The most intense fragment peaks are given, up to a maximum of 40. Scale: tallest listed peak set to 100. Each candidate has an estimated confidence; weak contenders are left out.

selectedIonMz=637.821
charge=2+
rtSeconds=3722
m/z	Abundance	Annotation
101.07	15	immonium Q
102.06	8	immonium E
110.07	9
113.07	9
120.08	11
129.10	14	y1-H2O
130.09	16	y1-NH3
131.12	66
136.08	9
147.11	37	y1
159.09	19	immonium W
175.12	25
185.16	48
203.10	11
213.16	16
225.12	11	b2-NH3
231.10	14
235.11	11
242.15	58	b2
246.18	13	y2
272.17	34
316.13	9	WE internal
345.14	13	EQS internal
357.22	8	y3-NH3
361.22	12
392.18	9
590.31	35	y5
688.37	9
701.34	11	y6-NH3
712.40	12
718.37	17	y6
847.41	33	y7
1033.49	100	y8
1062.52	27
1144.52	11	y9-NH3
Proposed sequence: LQWEQSEQVK
Reliability: 99%
Modifications: none
Formula: C56H87N15O19
Theoretical neutral mass: 1273.6303 Da
Cleavages seen: 6 of 9
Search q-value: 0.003
Cleavage: one end was not made by the enzyme

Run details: enzyme=trypsin. Analysis was carried out on Q Exactive Plus.